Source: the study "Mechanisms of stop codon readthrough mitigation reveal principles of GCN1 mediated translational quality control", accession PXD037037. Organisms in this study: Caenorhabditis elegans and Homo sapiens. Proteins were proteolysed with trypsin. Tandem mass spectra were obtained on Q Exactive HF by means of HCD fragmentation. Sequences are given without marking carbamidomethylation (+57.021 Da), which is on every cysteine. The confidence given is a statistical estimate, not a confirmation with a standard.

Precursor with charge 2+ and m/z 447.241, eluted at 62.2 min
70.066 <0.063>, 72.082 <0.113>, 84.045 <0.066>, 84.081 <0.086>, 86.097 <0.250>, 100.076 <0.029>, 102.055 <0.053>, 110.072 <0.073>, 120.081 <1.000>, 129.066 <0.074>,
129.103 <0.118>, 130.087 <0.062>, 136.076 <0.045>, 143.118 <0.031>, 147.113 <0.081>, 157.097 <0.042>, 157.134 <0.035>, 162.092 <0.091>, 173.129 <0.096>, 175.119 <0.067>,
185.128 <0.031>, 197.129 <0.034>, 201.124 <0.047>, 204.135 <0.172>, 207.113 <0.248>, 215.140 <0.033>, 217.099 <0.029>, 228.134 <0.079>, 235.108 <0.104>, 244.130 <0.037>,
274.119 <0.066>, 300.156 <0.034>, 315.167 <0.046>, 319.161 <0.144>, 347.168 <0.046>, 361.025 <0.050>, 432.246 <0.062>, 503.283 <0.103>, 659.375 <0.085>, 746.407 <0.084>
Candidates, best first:
1. FSGVALDGK [near certain]
PTMs: none; Theoretical neutral mass: 892.4654 Da; Intensity explained: 78%; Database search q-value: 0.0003; Taxon: Caenorhabditis elegans; Measured neutral mass: 892.467 Da; Order taken from the database: G3-V4
Fragment matches: 147.113 (y1), 204.135 (y2), 319.161 (y3), 432.246 (y4), 503.283 (y5), 659.375 (y7), 746.407 (y8), 235.108 (b2), 129.103 (y1-H2O), 130.087 (y1-NH3), 217.099 (b2-H2O), 274.119 (b3-H2O), 207.113 (a2), 157.097 (GV internal), 157.134 (AL-CO internal), 185.128 (AL internal), 228.134 (GVA internal), 244.130 (SGV internal), 300.156 (ALD internal), 315.167 (SGVA internal), 72.082 (imm V), 84.081 (imm K-NH3), 86.097 (imm L/I), 120.081 (imm F)